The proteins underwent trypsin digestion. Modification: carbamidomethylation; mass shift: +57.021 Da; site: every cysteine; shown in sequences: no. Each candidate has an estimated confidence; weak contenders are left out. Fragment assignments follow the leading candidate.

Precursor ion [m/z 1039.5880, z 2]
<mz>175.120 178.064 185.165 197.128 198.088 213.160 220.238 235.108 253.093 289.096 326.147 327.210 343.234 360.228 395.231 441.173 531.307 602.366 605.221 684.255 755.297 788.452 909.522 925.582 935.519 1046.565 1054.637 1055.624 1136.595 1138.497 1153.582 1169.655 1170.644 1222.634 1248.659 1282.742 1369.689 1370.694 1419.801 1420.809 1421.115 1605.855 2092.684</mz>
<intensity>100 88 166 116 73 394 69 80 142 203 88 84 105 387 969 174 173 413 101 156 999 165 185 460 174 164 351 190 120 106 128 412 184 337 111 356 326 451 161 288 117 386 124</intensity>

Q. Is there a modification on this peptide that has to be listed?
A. No reportable modification.

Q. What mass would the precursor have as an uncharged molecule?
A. 2077.161 Da, found by subtracting 1.00728 from the m/z and multiplying the difference by 2.

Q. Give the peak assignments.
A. 175.120 is y(1) | 185.165 is a(2) | 213.160 is b(2) | 360.228 is b(3) | 602.366 is y(5) | 909.522 is b(8) | 925.582 is y(8) | 1054.637 is y(9) | 1153.582 is b(10) | 1169.655 is y(10) | 1282.742 is y(11) | 1419.801 is y(12) | 1605.855 is y(14)

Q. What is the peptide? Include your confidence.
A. IVFLGEHLDEPIISNLIR
Assignment confidence: 0.99

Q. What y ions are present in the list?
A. y1, y5, y8, y9, y10, y11, y12 and y14.

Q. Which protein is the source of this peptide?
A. Methionine import ATP-binding protein MetN (metN, Q9ZJ34, Helicobacter pylori), residues 256 to 273.

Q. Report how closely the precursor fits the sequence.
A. By calculation the m/z is 1039.5859, which means an error of +2.1 ppm.